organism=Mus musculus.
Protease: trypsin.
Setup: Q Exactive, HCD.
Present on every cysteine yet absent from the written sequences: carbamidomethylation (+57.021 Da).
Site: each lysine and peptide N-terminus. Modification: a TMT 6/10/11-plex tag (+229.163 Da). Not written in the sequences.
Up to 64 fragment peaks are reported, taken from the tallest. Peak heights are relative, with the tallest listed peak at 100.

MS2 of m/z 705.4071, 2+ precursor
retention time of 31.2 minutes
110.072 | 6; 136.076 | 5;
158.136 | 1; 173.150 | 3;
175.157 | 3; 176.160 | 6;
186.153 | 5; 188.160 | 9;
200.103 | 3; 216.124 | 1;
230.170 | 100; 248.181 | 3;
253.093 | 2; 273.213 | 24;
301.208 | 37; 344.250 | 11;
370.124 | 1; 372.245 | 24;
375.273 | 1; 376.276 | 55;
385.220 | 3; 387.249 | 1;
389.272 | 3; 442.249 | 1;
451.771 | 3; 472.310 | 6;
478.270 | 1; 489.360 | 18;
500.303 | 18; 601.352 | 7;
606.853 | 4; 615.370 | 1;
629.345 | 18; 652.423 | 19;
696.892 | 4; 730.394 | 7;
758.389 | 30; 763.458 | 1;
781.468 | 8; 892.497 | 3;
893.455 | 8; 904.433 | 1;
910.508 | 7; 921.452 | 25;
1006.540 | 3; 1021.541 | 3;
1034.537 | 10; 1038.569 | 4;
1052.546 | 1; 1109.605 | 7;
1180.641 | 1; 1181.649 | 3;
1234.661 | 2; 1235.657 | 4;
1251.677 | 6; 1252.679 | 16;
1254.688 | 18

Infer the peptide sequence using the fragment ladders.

The precursor has m/z 705.4071 and charge 2+, which gives a neutral mass of 1408.800 Da.

y ladder from the C-terminus, baseline water + proton = 19.018:
y1 376.276: +357.258 = K(+229.16)
y2 489.360: +113.084 = L/I
y3 652.423: +163.063 = Y
y4 781.468: +129.045 = E
y5 910.508: +129.040 = E
y6 1038.569: +128.061 = Q
y7 1109.605: +71.036 = A
Last y ion to MH+: 300.20 = A with the terminal +229.16

The b-ion series, read from the N-terminus, with a start of 1.007 (one proton):
b1 301.208: +300.201 = A with the terminal +229.16
b2 372.245: +71.037 = A
b3 500.303: +128.058 = Q
b4 629.345: +129.042 = E
b5 758.389: +129.044 = E
b6 921.452: +163.063 = Y
b7 1034.537: +113.085 = L/I
Whole peptide (MH+, less water) minus the last b ion: 357.26 = K(+229.16)

Sequence matched: AAQEEYIK (theoretical mass 1408.797 Da). Caveat: nothing in these steps tells L from I.

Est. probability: 0.99
Peak annotations: Imm-Y at 136.076 | int AQ at 200.103 | whole tag at 230.170 | a1 at 273.213 | b1 at 301.208 | a2 at 344.250 | b2 at 372.245 | y1 at 376.276 | a3 at 472.310 | y2 at 489.360 | b3 at 500.303 | a4 at 601.352 | b4 at 629.345 | y3 at 652.423 | precursor-17^2+ at 696.892 | a5 at 730.394 | b5 at 758.389 | y4-18 at 763.458 | y4 at 781.468 | y5-18 at 892.497 | a6 at 893.455 | b6-17 at 904.433 | y5 at 910.508 | b6 at 921.452 | a7 at 1006.540 | y6-17 at 1021.541 | b7 at 1034.537 | y6 at 1038.569 | y7 at 1109.605